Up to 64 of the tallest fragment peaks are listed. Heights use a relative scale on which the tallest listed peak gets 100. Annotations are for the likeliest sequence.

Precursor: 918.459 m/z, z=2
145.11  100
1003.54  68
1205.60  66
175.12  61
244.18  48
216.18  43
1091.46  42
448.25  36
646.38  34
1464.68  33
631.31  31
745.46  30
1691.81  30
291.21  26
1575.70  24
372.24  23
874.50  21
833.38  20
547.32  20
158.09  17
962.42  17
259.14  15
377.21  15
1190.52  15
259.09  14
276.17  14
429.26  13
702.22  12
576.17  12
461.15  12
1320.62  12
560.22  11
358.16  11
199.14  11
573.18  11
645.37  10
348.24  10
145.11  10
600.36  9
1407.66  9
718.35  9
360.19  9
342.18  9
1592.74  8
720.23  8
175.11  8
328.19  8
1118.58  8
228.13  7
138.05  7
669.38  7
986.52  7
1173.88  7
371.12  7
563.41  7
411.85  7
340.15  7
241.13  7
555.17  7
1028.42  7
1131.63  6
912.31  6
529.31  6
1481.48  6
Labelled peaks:
- 175.12: y1 +R
- 276.17: y2 +T
- 377.21: y3 +T
- 448.25: y4 +A
- 547.32: y5 +V
- 646.38: y6 +V
- 745.46: y7 +V
- 874.50: y8 +E
- 1003.54: y9 +E
- 1118.58: y10 +D
- 1205.60: y11 +S
- 1320.62: y12 +D
- 1407.66: y13 +S
- 1464.68: y14 +G
- 1592.74: y15 +Q
- 244.18: b1 +[iTRAQ4plex]-V
- 372.24: b2 +Q
- 429.26: b3 +G
- 631.31: b5 +SD
- 718.35: b6 +S
- 833.38: b7 +D
- 962.42: b8 +E
- 1091.46: b9 +E
- 1190.52: b10 +V
- 158.09: y1-NH3
- 259.14: y2-NH3
- 360.19: y3-NH3
- 529.31: y5-H2O
- 986.52: y9-NH3
- 1575.70: y15-NH3
- 216.18: a1
- 199.14: int(VV)
- 259.09: int(EE)
- 328.19: int(EVV)
- 340.15: int(EEV-H2O)
- 358.16: int(EEV)
- 461.15: int(SDEE)
- 145.11: whole tag
Top candidate: [iTRAQ4plex]-VQGSDSDEEVVVATTR, confident
Theoretical neutral mass: 1834.9030 Da | Bond coverage: 15 of 15 | From protein: Valine--tRNA ligase (Vars1, Q9Z1Q9) | Residues: 521-536

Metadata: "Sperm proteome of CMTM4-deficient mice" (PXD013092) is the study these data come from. The sample was sourced from Mus musculus. Proteolysis was carried out with trypsin. The instrument used was Q Exactive.